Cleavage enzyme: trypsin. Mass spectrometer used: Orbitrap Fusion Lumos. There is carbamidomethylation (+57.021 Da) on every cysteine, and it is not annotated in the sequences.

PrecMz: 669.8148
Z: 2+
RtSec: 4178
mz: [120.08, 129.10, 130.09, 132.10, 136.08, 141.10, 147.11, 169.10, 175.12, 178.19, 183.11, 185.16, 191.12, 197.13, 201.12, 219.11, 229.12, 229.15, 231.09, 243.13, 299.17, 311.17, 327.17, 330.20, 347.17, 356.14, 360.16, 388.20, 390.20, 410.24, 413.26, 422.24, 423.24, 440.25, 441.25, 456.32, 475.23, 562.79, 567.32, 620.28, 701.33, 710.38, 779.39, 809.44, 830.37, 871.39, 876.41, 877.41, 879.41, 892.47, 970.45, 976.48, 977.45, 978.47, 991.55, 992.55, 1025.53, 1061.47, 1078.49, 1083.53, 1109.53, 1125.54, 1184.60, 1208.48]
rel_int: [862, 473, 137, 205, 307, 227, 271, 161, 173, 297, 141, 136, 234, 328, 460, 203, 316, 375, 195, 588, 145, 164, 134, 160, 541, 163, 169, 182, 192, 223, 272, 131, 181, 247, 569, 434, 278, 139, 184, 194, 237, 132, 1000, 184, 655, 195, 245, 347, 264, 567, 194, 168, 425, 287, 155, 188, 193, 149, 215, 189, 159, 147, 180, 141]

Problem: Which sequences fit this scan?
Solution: KCVSPEEFTEI
Estimated confidence: 0.99

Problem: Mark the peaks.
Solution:
y1	132.10
b3	388.20
b4	475.23
b6	701.33
b7	830.37
b8	977.45
b9	1078.49
y2-18	243.13
y5-18	620.28
b9-17	1061.47
int. PEE	356.14
F immonium	120.08

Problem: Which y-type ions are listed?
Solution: y1.

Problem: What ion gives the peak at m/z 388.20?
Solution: The peak at m/z 388.20 is the ion b3, which here means the first 3 residues (KCV), charge 1+.